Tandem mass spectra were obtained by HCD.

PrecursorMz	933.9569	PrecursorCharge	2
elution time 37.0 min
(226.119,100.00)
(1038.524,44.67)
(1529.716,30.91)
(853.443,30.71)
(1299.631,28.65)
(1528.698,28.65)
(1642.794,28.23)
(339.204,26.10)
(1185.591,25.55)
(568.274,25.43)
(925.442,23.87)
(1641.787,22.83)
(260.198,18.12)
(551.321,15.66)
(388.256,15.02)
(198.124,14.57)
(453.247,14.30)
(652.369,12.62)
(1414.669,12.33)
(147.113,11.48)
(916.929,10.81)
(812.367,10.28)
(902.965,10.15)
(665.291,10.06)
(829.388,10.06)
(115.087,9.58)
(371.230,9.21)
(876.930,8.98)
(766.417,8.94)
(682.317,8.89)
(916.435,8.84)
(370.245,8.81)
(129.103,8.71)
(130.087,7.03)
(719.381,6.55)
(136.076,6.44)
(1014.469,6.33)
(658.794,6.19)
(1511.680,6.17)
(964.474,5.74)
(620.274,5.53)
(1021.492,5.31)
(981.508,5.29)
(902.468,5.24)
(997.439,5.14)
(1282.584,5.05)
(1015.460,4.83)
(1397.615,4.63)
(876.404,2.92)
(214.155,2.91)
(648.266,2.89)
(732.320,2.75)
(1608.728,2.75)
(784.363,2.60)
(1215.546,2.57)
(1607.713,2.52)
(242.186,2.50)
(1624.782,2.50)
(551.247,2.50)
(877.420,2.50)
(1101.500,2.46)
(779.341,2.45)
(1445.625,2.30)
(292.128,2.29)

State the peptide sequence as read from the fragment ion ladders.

A precursor at m/z 933.9569 with charge 2+ means a neutral mass of 1865.899 Da.

Here is the y series, read from the C-terminus and starting from water plus a proton (19.018):
y1 147.113: +128.095 = K
y2 260.198: +113.085 = L/I
y3 388.256: +128.058 = Q
y4 551.321: +163.065 = Y
y5 652.369: +101.048 = T
y6 766.417: +114.048 = N
y7 853.443: +87.026 = S
y8 981.508: +128.065 = Q
y9 1038.524: +57.016 = G
y10 1185.591: +147.067 = F
y11 1299.631: +114.040 = N
y12 1414.669: +115.038 = a mass that would fit D
y13 1528.698: +114.029 = N
y14 1641.787: +113.089 = L/I
What is left from the last y ion to MH+: 225.12 = a mass that would fit P + Q

For the b series, read from the N-terminus and start from a proton (1.007):
b2 226.119: +225.112 = a mass that would fit P + Q
b3 339.204: +113.085 = L/I
b4 453.247: +114.043 = N
b5 568.274: +115.027 = a mass that would fit D
b6 682.317: +114.043 = N
b7 829.388: +147.071 = F
b9 1014.469: +185.081 = a mass that would fit A + N, or G + Q
b10 1101.500: +87.031 = S
b11 1215.546: +114.046 = N
b(n) 1607.713: +392.167 = a stretch of undetermined residues
Delta mass, final b ion to full peptide (MH+ minus water): 241.18 = a mass that would fit K + L/I

So far the sequence reads <225.112>LN<115.027>NFGQSNTYQLK, with masses in place of the unread parts. L stands for leucine or isoleucine, which have the same mass.

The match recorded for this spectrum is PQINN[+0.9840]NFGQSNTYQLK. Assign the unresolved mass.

225.112 Da is PQ, whose residues add up to 225.111.
115.027 Da is N[+0.9840], whose residues add up to 115.027.
Calculated mass 1865.891 Da; observed 1865.899 Da.

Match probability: 99%
Assigned peaks: y1-H2O = 129.10, y1-NH3 = 130.09, immonium Y = 136.08, y1 = 147.11, a2 = 198.12, b2 = 226.12, y2-H2O = 242.19, y2 = 260.20, internal YQ = 292.13, b3 = 339.20, y3-H2O = 370.25, y3-NH3 = 371.23, y3 = 388.26, b4 = 453.25, b5-NH3 = 551.25, y4 = 551.32, b5 = 568.27, y5 = 652.37, b6-NH3 = 665.29, b6 = 682.32, y6 = 766.42, b7-NH3 = 812.37, b7 = 829.39, y7 = 853.44, p-NH3^2 = 925.44, y8-NH3 = 964.47, y8 = 981.51, b9-NH3 = 997.44, b9 = 1014.47, y9-NH3 = 1021.49, y9 = 1038.52, b10 = 1101.50, y10 = 1185.59, b11 = 1215.55, y11 = 1299.63, y12 = 1414.67, y13-NH3 = 1511.68, y13 = 1528.70, b14 = 1607.71, b14 isotope = 1608.73, y14 = 1641.79, y14 isotope = 1642.79